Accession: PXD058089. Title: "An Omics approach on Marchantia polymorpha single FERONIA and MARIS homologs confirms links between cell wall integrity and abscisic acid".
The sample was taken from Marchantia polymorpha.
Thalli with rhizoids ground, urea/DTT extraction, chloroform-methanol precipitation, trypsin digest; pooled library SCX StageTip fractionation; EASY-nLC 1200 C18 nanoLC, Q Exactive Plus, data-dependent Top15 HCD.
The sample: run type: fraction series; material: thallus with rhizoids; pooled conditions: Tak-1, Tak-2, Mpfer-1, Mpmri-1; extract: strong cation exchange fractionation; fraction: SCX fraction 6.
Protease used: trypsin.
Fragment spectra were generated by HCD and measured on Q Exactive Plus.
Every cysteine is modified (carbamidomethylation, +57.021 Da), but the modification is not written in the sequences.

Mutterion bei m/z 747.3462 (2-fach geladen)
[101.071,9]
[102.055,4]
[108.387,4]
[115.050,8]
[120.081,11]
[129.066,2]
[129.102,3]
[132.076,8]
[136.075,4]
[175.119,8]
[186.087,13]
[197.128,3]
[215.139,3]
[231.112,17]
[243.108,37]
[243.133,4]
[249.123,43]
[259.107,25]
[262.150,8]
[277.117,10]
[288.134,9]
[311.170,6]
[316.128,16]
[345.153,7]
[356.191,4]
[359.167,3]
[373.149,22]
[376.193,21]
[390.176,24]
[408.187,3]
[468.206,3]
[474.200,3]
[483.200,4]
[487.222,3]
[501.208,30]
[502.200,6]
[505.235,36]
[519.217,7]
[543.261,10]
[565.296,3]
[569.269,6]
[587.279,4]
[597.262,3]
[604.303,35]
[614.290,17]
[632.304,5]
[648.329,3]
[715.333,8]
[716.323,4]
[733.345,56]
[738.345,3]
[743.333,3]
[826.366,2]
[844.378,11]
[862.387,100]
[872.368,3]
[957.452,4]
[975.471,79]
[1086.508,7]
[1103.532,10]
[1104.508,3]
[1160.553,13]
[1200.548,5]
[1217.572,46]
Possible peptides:
* EFGGQLEEVENSR 0.99
Modifications: none | Monoisotopic mass: 1492.6794 Da | Share of listed intensity explained: 88% | Backbone bonds with an ion: 11 of 12 | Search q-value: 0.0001 | Neutral mass: 1492.678 Da | Order not fixed by the main ion series: E1-F2
Peak labels: y1 +R at 175.119, y2 +S at 262.150, y3 +N at 376.193, y4 +E at 505.235, y5 +V at 604.303, y6 +E at 733.345, y7 +E at 862.387, y8 +L at 975.471, y9 +Q at 1103.532, y10 +G at 1160.553, y11 +G at 1217.572, b2 +EF at 277.117, b5 +GGQ at 519.217, b6 +L at 632.304, y3-NH3 at 359.167, y4-H2O at 487.222, y5-NH3 at 587.279, y6-H2O at 715.333, y6-NH3 at 716.323, y7-H2O at 844.378, y8-H2O at 957.452, y9-NH3 at 1086.508, y9-H2O^2 at 543.261, y11-NH3 at 1200.548, b2-H2O at 259.107, b3-H2O at 316.128, b4-H2O at 373.149, b5-H2O at 501.208, b6-H2O at 614.290, b7-H2O at 743.333, b8-H2O at 872.368, a1 at 102.055, a2 at 249.123, parent-H2O^2 at 738.345, int(GG) at 115.050, int(GQ) at 186.087, int(LE-CO) at 215.139, int(GGQ) at 243.108, int(LE) at 243.133, int(GGQL) at 356.191, int(FGGQ) at 390.176, Q immonium at 101.071, F immonium at 120.081